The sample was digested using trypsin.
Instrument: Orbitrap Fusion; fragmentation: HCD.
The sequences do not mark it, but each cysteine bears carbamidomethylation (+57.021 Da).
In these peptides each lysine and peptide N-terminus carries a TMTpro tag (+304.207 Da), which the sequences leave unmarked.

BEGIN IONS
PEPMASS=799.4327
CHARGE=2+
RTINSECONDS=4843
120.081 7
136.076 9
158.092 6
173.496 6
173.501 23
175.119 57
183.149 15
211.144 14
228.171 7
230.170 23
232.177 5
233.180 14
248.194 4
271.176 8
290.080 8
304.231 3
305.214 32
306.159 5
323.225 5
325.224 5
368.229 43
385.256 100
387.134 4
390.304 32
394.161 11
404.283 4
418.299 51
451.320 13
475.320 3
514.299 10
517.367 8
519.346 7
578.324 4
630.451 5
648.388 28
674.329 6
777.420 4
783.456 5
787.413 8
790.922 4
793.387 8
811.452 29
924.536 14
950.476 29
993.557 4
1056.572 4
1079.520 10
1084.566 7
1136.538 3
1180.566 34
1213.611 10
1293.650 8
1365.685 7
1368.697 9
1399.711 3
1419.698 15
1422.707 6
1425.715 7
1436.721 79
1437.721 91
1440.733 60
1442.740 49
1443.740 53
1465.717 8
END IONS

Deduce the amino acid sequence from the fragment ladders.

At charge 2+, a precursor m/z of 799.4327 gives a neutral mass of 1596.851 Da.

The y series is read from the C-terminus and starts from water plus a proton (19.018):
y1 175.119: +156.101 = R
y3 385.256: +210.137 = a mass that would fit L/I + P
y4 514.299: +129.043 = E
y5 674.329: +160.030 = C(+57.02)
y6 787.413: +113.084 = L/I
y7 950.476: +163.063 = Y
y8 1079.520: +129.044 = E
y9 1180.566: +101.046 = T
Last y ion to whole peptide (MH+): 417.29 = L/I with the terminal +304.21

The b ions, taken from the N-terminus, build up from a proton (1.007):
b1 418.299: +417.292 = L/I with the terminal +304.21
b2 519.346: +101.047 = T
b3 648.388: +129.042 = E
b4 811.452: +163.064 = Y
b5 924.536: +113.084 = L/I
b6 1084.566: +160.030 = C(+57.02)
b7 1213.611: +129.045 = E
Gap between the last b ion and the whole peptide (MH+, less water): 366.24 = an unread stretch

Result: LTEYLCE[gap 210.137]R, incomplete where a mass is shown. L = Leu or Ile.

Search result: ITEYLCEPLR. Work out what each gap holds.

PL accounts for the 210.137 gap (calc. 210.137).
The peptide's calculated mass is 1596.851 Da.

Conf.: secure
Interpreted peaks: [(136.076, "Y immonium"), (158.092, "y1-NH3"), (175.119, "y1"), (183.149, "internal PL-CO"), (211.144, "internal PL"), (271.176, "y2-NH3"), (290.080, "internal CE"), (305.214, "tag ion"), (368.229, "y3-NH3"), (385.256, "y3"), (387.134, "internal CEP"), (390.304, "a1"), (394.161, "internal TEY"), (418.299, "b1"), (514.299, "y4"), (519.346, "b2"), (648.388, "b3"), (674.329, "y5"), (783.456, "a4"), (787.413, "y6"), (790.922, "precursor-NH3 2+"), (811.452, "b4"), (924.536, "b5"), (950.476, "y7"), (1056.572, "a6"), (1079.520, "y8"), (1084.566, "b6"), (1180.566, "y9"), (1213.611, "b7")]